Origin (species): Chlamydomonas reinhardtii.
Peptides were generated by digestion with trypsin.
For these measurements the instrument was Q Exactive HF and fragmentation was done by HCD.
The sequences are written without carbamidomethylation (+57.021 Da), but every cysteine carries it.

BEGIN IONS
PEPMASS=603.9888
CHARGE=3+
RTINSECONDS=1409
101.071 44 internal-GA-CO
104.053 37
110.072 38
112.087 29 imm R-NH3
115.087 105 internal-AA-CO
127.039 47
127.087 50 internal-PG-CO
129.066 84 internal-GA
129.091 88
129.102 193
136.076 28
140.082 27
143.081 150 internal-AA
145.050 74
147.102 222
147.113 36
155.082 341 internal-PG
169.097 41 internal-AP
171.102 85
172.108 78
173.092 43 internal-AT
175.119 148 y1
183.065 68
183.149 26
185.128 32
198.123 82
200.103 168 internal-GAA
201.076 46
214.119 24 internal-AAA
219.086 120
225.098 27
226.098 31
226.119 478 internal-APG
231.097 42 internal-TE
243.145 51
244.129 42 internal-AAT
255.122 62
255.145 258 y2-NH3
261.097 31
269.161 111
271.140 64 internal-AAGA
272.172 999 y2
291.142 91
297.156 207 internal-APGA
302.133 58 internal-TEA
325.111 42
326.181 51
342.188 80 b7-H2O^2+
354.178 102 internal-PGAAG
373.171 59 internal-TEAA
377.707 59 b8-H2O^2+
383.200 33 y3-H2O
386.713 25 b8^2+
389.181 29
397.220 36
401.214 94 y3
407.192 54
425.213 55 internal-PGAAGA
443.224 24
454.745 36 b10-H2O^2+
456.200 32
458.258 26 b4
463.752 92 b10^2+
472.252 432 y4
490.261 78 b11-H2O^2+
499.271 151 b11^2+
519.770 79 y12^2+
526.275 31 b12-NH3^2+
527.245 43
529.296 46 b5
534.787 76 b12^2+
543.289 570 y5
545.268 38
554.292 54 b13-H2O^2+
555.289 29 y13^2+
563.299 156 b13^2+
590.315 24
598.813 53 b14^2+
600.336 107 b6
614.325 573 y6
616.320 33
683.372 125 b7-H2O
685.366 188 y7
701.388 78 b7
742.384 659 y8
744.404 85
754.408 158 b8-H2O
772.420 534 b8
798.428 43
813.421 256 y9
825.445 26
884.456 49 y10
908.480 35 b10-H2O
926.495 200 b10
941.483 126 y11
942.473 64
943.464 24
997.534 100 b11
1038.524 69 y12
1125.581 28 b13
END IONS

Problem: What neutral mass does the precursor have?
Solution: Take the m/z, subtract 1.00728, multiply what remains by 3, and you get 1808.945 Da.

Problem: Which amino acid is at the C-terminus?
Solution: Arginine (R).

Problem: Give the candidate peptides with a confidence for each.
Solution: KVTEAATAPGAAGAAAAEPR
Probability correct: 99%

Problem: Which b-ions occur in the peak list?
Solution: b4, b5, b6, b7, b8, b10, b11, b12, b13 and b14.

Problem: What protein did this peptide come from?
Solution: Dynein regulatory complex subunit 7 (CHLRE_14g612700v5, A0A2K3CXC4), residues 819 to 838.